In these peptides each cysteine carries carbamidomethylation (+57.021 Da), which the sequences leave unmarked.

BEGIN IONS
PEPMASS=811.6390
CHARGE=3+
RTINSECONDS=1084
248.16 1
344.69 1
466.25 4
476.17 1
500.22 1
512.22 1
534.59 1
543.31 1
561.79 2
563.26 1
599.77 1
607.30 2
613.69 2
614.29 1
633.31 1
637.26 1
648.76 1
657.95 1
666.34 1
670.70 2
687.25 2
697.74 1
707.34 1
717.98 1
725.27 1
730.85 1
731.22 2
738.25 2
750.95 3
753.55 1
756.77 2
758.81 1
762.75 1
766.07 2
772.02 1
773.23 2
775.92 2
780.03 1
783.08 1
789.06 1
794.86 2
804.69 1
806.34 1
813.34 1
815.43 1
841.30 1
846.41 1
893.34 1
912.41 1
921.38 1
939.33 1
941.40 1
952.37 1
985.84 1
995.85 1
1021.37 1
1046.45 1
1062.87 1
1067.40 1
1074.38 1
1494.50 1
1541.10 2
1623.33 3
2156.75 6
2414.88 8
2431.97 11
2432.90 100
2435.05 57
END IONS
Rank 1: YIDEY[Phospho]RNDY[Phospho]TQGCEPGHR
Match confidence: about even, 45%
Other contenders: YIDEYRNDY[Phospho]T[Phospho]QGCEPGHR (less likely, 10%); YIDEY[Phospho]RNDYT[Phospho]QGCEPGHR (less likely, 5%)
The peaks do not settle the modification site.
Precursor neutral mass: 2431.895 Da
Peak assignments (first sequence):
- y4, 466.25
- y9-H2O²⁺, 512.22
- b10-H2O²⁺, 738.25
- y15²⁺, 1021.37
- y16, 2156.75
- p, 2432.90

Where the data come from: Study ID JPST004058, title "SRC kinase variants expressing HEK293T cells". Species: Homo sapiens. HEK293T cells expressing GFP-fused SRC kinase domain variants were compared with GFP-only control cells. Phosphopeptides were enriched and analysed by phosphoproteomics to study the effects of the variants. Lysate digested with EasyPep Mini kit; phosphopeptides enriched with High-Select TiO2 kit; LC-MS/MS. The sample: strain: HEK293T; material: cell lysate; extract: TiO2 phosphopeptide enrichment. The digest was prepared with trypsin.